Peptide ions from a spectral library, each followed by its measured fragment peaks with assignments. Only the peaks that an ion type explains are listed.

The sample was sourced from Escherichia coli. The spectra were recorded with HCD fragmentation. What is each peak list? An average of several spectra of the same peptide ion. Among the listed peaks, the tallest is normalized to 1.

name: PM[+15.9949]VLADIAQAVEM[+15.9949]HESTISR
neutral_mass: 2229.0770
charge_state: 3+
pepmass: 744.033
mz: [101.0709,102.0550,110.0713,158.0926,175.1192,181.0973,217.1007,245.0957,262.1515,271.1404,280.1662,316.1693,344.1642,371.1932,399.2256,415.2111,457.2482,563.3166,643.3125,692.3589,756.3992,829.4175,912.4588,976.4605,1041.4979,1105.5045,1140.5701,1211.6135,1275.6128,1339.6667,1410.7034]
intensity: [0.24,0.13,0.41,0.10,0.59,0.31,0.09,1.00,0.10,0.10,0.11,0.09,0.39,0.11,0.12,0.11,0.12,0.25,0.25,0.22,0.11,0.27,0.26,0.09,0.33,0.13,0.25,0.34,0.10,0.13,0.15]
label: ["imm Q","imm E","imm H","y1-NH3","y1","b2-CH4SO","a2","b2","y2","internal AQA","b3-CH4SO","a3","b3","internal ADIA","internal VLAD","y7(2+)","b4","y5","b6","y6","b7","y7","y8-CH4SO","y8","y9-CH4SO","y9","y10-CH4SO","y11-CH4SO","y11","y12-CH4SO","y13-CH4SO"]
Confidence in the match: 0.99

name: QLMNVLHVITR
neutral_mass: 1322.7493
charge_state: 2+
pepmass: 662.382
mz: [101.0712,104.0530,110.0714,175.1189,214.1547,224.1390,225.1228,242.1497,246.0906,251.1499,276.1668,313.1913,345.1576,356.1625,373.1898,389.2507,469.2221,470.2061,476.2896,488.3193,541.8106,568.2904,569.2744,625.3781,653.3774,653.8729,738.4631,837.5321,951.5737,1082.6133]
intensity: [0.33,0.48,0.81,0.79,0.91,0.35,0.11,0.51,0.28,0.14,0.22,0.12,0.12,0.19,0.17,0.35,0.12,0.23,0.12,0.40,0.19,0.11,0.37,0.93,0.71,0.89,1.00,0.32,0.59,0.84]
label: ["a1","imm M","imm H","y1","a2","b2-H2O","b2-NH3","b2","internal MN","internal LH","y2","y5(2+)","internal MNV","b3-NH3","b3","y3","b4-H2O","b4-NH3","y8(2+)","y4","y9(2+)","b5-H2O","b5-NH3","y5","p-H2O(2+)","p-NH3(2+)","y6","y7","y8","y9"]
Confidence in the match: 0.99

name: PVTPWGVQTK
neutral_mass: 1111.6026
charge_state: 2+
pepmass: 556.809
mz: [129.1025,130.0865,147.1129,159.0920,169.1339,197.1289,201.1241,248.1610,284.1405,298.1765,341.1601,358.2090,359.1925,376.2204,408.2248,440.2291,532.3101,568.2907,718.3898,815.4452,916.4865]
intensity: [0.20,0.09,0.10,0.14,1.00,0.70,0.13,0.08,0.08,0.22,0.08,0.10,0.10,0.11,0.13,0.11,0.21,0.06,0.17,0.44,0.21]
label: ["y1-H2O","y1-NH3","y1","imm W","a2","b2","internal VT","y2","internal PW","b3","internal PWG","y3-H2O","y3-NH3","y3","y7(2+)","internal PWGV","y5","internal PWGVQ","y6","y7","y8"]
Confidence in the match: 0.99

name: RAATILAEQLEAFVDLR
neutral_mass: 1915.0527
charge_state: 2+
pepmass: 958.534
mz: [157.1083,158.0923,175.1190,185.1283,197.1284,201.1233,215.1389,219.1130,229.1181,271.1760,288.2029,386.2038,403.2308,513.3151,534.3143,598.8359,626.3993,634.3542,697.4355,720.4047,826.4779,936.5235,949.5292,950.0227,954.5361,1067.6179,1072.5853,1090.5898,1196.6691,1219.6309,1267.6998,1290.6702,1403.7511,1414.7675,1513.8409,1611.8417,1628.8669,1741.9482,1759.9613]
intensity: [0.03,0.02,0.15,0.01,0.02,0.02,0.02,0.01,0.02,0.03,1.00,0.02,0.02,0.01,0.01,0.02,0.02,0.02,0.02,0.07,0.05,0.04,0.05,0.22,0.02,0.01,0.02,0.03,0.06,0.01,0.03,0.02,0.03,0.02,0.02,0.04,0.48,0.03,0.03]
label: ["y1-H2O","y1-NH3","y1","internal LA","internal TI-H2O","internal DL-CO","internal TI","internal AF","internal DL","y2-NH3","y2","y3-NH3","y3","b5","b10(2+)","b11(2+)","b6","b12(2+)","b7","y6","b8","b9-H2O","p-H2O(2+)","p-NH3(2+)","b9","b10","y9-H2O","y9","b11","y10","b12","y11","y12","b13","b14","b15-NH3","b15","b16","y16"]
Confidence in the match: 0.99

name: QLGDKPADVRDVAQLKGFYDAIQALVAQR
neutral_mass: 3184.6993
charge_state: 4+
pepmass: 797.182
mz: [242.1502,374.2148,384.2293,396.1862,473.2835,586.3693,657.4055,738.3855,738.8791,747.3943,768.4368,785.4637,787.7745,792.6812,792.9313,793.1794,803.9343,807.3999,808.3871,825.4098,859.4684,898.5509,969.5863,982.2007,1084.6104,1136.0813,1192.6187,1247.6743,1451.7682]
intensity: [0.10,0.24,0.10,0.10,0.32,0.39,0.70,0.09,0.13,0.10,0.14,1.00,0.37,0.13,0.30,0.32,0.17,0.20,0.31,0.22,0.11,0.30,0.25,0.13,0.31,0.11,0.11,0.18,0.18]
label: ["b2","y3","internal AIQA","b4-H2O","y4","y5","y6","b14-H2O(2+)","b14-NH3(2+)","b14(2+)","y7-NH3","y7","y21(3+)","p-H2O(4+)","p-NH3(4+)","p-NH3(4+) isotope","b15(2+)","b8-H2O","b8-NH3","b8","b16-NH3(2+)","y8","y9","y27(3+)","y10","b21-NH3(2+)","b22-NH3(2+)","y11","y13"]
Confidence in the match: 0.99